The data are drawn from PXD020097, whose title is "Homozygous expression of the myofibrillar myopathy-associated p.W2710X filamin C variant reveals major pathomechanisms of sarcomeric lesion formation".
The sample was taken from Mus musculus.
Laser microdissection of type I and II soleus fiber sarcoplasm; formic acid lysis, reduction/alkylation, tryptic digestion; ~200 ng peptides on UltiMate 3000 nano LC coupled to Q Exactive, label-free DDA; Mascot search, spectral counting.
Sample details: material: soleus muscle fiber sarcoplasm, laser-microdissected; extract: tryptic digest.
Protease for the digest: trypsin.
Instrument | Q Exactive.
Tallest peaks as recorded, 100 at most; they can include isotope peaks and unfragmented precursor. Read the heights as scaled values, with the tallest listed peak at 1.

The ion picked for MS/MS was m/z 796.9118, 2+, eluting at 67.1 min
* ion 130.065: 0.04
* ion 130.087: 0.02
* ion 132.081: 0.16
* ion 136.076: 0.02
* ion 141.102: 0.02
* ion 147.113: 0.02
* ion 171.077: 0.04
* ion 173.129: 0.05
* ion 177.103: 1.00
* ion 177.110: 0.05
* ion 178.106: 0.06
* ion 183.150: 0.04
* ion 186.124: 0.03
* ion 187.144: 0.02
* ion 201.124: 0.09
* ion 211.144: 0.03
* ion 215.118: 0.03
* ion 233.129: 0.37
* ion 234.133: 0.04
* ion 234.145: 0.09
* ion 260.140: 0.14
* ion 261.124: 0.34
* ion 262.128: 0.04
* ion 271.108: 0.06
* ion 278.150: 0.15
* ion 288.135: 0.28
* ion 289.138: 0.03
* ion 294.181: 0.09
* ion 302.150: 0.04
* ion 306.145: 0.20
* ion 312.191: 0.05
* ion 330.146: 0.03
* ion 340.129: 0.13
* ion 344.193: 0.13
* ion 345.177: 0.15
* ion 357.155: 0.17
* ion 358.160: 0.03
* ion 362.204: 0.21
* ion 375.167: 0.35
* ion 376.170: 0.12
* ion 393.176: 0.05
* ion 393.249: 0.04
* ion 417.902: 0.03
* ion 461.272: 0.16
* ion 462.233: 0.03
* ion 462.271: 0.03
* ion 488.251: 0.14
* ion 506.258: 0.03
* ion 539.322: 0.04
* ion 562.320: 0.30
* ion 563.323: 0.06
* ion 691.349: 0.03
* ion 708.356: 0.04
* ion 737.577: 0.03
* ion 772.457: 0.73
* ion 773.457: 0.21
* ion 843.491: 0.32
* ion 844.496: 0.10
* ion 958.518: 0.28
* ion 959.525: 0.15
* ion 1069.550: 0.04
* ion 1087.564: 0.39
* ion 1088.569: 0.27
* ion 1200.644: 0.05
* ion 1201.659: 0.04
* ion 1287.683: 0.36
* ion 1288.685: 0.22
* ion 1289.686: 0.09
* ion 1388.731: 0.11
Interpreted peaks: 147.113 y1; 234.145 y2; 362.204 y3; 461.272 y4; 562.320 y5; 772.457 y7; 843.491 y8; 958.518 y9; 1087.564 y10; 1200.644 y11; 1287.683 y12; 1388.731 y13; 306.145 b2; 393.176 b3; 506.258 b4; 130.087 y1-NH3; 344.193 y3-H2O; 345.177 y3-NH3; 1069.550 y10-H2O; 288.135 b2-H2O; 375.167 b3-H2O; 488.251 b4-H2O; 177.103 a1; 278.150 a2; 173.129 internal SI-CO; 183.150 internal PI-CO; 201.124 internal SI; 211.144 internal PI; 294.181 internal PIT-H2O; 312.191 internal PIT; 358.160 internal IED; 539.322 internal PITVQ; 178.106 a1 iso1; 289.138 b2-H2O iso1; 376.170 b3-H2O iso1; 462.271 y4 iso1; 563.323 y5 iso1; 773.457 y7 iso1; 844.496 y8 iso1; 959.525 y9 iso1; 1088.569 y10 iso1; 1288.685 y12 iso1; 1289.686 y12 iso2
Top hit: (+57.02)-FTSIEDAPITVQSK
Probability correct: 0.85
Modified residues: carbamidomethylation on the N-terminus; Formula: C70H113N17O25; Precursor error: -0.2 ppm; Bonds covered: 12 of 13; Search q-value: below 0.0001; Protein: Nebulin (Neb, A0A571BF58); Species: Mus musculus; Measured neutral mass: 1591.809 Da; Residues whose order the peaks leave open: P8-I9